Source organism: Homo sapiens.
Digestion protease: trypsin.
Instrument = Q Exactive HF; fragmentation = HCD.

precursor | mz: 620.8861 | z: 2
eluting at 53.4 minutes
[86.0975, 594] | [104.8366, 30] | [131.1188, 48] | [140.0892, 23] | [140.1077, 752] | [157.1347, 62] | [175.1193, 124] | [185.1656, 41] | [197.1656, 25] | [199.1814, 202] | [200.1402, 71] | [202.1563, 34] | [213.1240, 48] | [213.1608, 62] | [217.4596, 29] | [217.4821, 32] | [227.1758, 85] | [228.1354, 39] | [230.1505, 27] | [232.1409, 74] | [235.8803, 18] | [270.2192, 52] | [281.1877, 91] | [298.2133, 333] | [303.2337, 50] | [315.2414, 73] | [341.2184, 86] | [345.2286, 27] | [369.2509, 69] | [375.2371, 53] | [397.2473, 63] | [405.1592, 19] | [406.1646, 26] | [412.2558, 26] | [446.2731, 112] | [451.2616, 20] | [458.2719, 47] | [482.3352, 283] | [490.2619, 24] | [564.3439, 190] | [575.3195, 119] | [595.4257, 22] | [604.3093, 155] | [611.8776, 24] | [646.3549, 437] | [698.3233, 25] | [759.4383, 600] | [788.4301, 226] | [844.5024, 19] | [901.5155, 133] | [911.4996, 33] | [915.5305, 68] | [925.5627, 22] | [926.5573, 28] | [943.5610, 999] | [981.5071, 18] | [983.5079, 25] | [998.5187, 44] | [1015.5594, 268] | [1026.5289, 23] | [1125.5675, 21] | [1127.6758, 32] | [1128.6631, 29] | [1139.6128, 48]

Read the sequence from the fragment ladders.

The precursor ion at m/z 620.8861 carries charge 2+, so its neutral mass is 1239.758 Da.

Here is the y series, read from the C-terminus and starting from water plus a proton (19.018):
y1 175.1193: +156.1015 = R
y2 232.1409: +57.0216 = G
y3 345.2286: +113.0877 = L/I
y4 446.2731: +101.0445 = T
y5 575.3195: +129.0464 = E
y6 646.3549: +71.0354 = A
y7 759.4383: +113.0834 = L/I
y? 943.5610: +184.1227 = a mass that would fit A + L/I
y? 1127.6758: +184.1148 = a mass that would fit A + L/I
From the last y ion to the intact peptide (MH+): 113.09 = L/I

b ions: N-terminus first, starting mass one proton (1.007):
b? 298.2133: +297.2060 = unidentified residues
b? 482.3352: +184.1219 = a mass that would fit A + L/I
b? 595.4257: +113.0905 = L/I

Result: L[184.1148][184.1219]LAETLGR, incomplete where a mass is shown. Each L may be isoleucine.

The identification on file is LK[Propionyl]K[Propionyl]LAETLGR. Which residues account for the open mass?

184.1148: K[Propionyl], 184.121 by calculation
184.1219: K[Propionyl], 184.121 by calculation
Total: 1239.755 Da calculated, 1239.758 Da from the precursor.

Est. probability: 0.90
What each peak is:
y8	943.5610
y7	759.4383
L/I immonium	86.0975
y6	646.3549
b2	298.2133
b3	482.3352
y9²⁺	564.3439
y1	175.1193
y5	575.3195
y4	446.2731
b2-NH3	281.1877
y2	232.1409
int K[Propionyl]K[Propionyl]	369.2509
a2	270.2192
y9	1127.6758
y3	345.2286
parent-H2O²⁺	611.8776
b4	595.4257